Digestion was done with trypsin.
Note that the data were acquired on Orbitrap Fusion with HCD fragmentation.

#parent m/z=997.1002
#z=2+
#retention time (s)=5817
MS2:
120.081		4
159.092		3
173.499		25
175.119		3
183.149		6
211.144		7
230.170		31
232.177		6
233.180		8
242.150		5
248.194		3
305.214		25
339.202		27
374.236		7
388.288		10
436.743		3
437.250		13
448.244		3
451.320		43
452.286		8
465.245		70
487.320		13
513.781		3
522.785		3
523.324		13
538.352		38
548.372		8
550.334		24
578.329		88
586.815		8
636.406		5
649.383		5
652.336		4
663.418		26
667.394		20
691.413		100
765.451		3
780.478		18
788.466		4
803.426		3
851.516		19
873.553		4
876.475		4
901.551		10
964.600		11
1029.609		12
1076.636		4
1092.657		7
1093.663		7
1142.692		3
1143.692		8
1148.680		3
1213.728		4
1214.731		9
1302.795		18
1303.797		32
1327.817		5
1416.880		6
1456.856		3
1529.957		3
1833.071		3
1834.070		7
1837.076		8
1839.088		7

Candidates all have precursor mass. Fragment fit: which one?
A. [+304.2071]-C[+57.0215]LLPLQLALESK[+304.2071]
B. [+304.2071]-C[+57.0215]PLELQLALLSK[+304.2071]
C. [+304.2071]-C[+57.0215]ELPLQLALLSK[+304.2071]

[+304.2071]-C[+57.0215]LLPLQLALESK[+304.2071], listed as A. Matched b and y ion counts: 16 for A, 3 for B and 3 for C.

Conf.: 99%
Peak annotations: 183.149 (LP-CO internal) | 211.144 (LP internal) | 242.150 (LQ internal) | 305.214 (tag ion) | 339.202 (PLQ internal) | 437.250 (a_1) | 451.320 (y_1) | 452.286 (LPLQ internal) | 465.245 (b_1) | 523.324 (PLQLA internal) | 538.352 (y_2) | 550.334 (a_2) | 578.329 (b_2) | 636.406 (PLQLAL internal) | 649.383 (y_3-H2O) | 663.418 (a_3) | 667.394 (y_3) | 691.413 (b_3) | 780.478 (y_4) | 788.466 (b_4) | 851.516 (y_5) | 873.553 (a_5) | 901.551 (b_5) | 964.600 (y_6) | 1029.609 (b_6) | 1092.657 (y_7) | 1093.663 (y_7 isotope) | 1142.692 (b_7) | 1213.728 (b_8) | 1302.795 (y_9)